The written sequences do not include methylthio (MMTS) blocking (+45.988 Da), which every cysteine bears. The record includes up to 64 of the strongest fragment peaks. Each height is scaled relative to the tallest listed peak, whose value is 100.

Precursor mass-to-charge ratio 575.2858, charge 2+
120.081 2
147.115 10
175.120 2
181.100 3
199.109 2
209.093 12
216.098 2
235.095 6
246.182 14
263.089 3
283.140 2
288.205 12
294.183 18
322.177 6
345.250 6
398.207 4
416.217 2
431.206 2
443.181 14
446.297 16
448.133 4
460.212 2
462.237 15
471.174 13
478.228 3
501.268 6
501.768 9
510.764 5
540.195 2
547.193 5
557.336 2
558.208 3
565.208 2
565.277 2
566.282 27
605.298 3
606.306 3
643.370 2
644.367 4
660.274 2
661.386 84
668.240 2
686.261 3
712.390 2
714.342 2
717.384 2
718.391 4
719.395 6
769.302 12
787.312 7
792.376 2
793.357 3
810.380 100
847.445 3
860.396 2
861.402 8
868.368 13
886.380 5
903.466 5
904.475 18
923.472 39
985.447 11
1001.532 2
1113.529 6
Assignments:
mz,ion
147.115,y1 +K
246.182,y2 +V
345.250,y3 +V
446.297,y4 +T
661.386,y6 +SQ
810.380,y7 +C
923.472,y8 +L
462.237,y8++
510.764,y9++ +P
557.336,y5-NH3
643.370,y6-H2O
644.367,y6-NH3
792.376,y7-H2O
793.357,y7-NH3
501.768,y9-H2O++
209.093,b2-H2O
322.177,b3-H2O
471.174,b4-H2O
558.208,b5-H2O
686.261,b6-H2O
787.312,b7-H2O
886.380,b8-H2O
985.447,b9-H2O
199.109,a2
566.282,precursor-H2O++
216.098,internal SQ
235.095,internal LC-CO
263.089,internal LC
416.217,internal SQTV
Likeliest peptide: EPLCSQTVVK
Probability: 99%
Other possibilities: -
PTMs: only the fixed ones; Elemental formula: C48H84N12O16S2; Precursor mass error: +0.1 ppm; Intensity explained: 70%; Cleavages seen: 8 of 9; Organism: Trypanosoma brucei; Measured neutral mass: 1148.557 Da; Residues the ladder does not order: S5-Q6

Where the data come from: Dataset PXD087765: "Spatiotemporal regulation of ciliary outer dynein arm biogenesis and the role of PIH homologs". The biological source of the sample is Trypanosoma brucei. Conditions of this sample: genotype: PIH1D1 RNAi knockdown. Digest: trypsin. Spectrometer: TripleTOF 5600.